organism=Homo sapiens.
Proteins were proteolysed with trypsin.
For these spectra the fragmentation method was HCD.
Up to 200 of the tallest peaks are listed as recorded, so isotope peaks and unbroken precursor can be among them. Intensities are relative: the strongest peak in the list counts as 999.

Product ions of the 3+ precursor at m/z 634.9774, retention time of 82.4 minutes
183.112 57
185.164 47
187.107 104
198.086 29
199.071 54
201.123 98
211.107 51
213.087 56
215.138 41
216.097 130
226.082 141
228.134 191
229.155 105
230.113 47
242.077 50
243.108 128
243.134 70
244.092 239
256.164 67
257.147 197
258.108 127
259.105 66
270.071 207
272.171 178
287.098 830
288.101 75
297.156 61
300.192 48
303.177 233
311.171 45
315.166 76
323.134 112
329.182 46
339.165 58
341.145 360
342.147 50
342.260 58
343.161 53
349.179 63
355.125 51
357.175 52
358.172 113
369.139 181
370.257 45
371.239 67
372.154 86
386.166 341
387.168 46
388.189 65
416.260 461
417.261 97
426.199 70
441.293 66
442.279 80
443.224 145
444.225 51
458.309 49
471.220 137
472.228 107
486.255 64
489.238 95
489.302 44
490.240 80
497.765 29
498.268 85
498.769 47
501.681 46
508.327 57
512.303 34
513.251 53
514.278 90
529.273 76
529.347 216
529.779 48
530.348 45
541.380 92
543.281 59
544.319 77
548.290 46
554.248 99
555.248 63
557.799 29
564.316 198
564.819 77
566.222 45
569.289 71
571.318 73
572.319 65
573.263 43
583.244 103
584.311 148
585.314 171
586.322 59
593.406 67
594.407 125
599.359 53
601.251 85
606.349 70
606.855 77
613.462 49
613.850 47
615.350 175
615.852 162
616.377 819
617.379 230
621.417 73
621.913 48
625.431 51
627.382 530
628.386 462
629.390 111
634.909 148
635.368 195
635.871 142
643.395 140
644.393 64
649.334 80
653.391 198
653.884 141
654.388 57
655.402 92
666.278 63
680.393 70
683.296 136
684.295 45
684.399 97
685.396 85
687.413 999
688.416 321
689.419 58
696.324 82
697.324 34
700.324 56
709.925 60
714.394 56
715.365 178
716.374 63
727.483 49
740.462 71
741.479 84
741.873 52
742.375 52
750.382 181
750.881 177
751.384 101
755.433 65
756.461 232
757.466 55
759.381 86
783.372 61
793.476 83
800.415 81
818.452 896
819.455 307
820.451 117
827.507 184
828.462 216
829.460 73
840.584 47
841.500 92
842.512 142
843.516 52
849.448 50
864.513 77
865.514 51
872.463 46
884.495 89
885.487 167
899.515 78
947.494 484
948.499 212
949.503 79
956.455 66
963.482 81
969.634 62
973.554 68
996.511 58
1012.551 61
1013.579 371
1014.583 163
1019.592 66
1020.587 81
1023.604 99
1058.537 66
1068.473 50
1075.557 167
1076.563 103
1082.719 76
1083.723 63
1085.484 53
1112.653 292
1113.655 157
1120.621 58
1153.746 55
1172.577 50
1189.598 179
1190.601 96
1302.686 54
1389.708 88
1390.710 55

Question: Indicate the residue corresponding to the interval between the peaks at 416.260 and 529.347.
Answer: The distance between the peaks is 113.087, which fits the residue mass of leucine or isoleucine (L/I), 113.084.

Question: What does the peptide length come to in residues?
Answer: Residues: 16.

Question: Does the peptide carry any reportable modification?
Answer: Yes. Modification(s): carbamylation on the N-terminus.

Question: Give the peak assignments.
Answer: y2+ +QR at 303.177 | y3+ +L at 416.260 | y4+ +L at 529.347 | y5+ +S at 616.377 | y6+ +A at 687.413 | y7+ +M at 818.452 | y8+ +E at 947.494 | y9+ +Q at 1075.557 | y10+ +N at 1189.598 | y11+ +L at 1302.686 | y12+ +S at 1389.708 | y13++ +Q at 759.381 | b2+ +(carb)-NE at 287.098 | b3+ +V at 386.166 | b5+ +QS at 601.251 | b9+ at 1085.484 | y9-NH3+ at 1058.537 | y9-H2O++ at 529.273 | y10-NH3+ at 1172.577 | y13-H2O++ at 750.382 | y14-NH3++ at 800.415 | b2-NH3+ at 270.071 | b3-NH3+ at 369.139 | b5-H2O+ at 583.244 | b6-H2O+ at 696.324 | a2+ at 259.105 | a3+ at 358.172 | a5+ at 573.263 | SL-H2O internal at 183.112 | QS-H2O internal at 198.086 | SL internal at 201.123 | QS internal at 216.097 | VQ internal at 228.134 | QE-CO internal at 230.113 | NQ internal at 243.108 | QE internal at 258.108 | VQS-H2O internal at 297.156 | QSL-H2O internal at 311.171 | VQS internal at 315.166 | QSL internal at 329.182 | EVQ-H2O internal at 339.165 | EVQ internal at 357.175 | QSLN internal at 443.224 | b2+ M+1 at 288.101 | b3+ M+1 at 387.168 | y3+ M+1 at 417.261 | QSLN internal M+1 at 444.225 | y9-H2O++ M+1 at 529.779 | y4+ M+1 at 530.348 | y5+ M+1 at 617.379 | y6+ M+1 at 688.416 | y6+ M+2 at 689.419 | b6-H2O+ M+1 at 697.324 | y13-H2O++ M+1 at 750.881 | y13-H2O++ M+2 at 751.384 | y7+ M+1 at 819.455 | y8+ M+1 at 948.499 | y8+ M+2 at 949.503 | y9+ M+1 at 1076.563 | y10+ M+1 at 1190.601 | y12+ M+1 at 1390.710

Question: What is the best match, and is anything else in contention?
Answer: (carb)-NEVQSLNQEMASLLQR
Certainty: high, 90%

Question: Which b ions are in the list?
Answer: b2, b3, b5 and b9.

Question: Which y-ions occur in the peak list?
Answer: y2, y3, y4, y5, y6, y7, y8, y9, y10, y11, y12 and y13.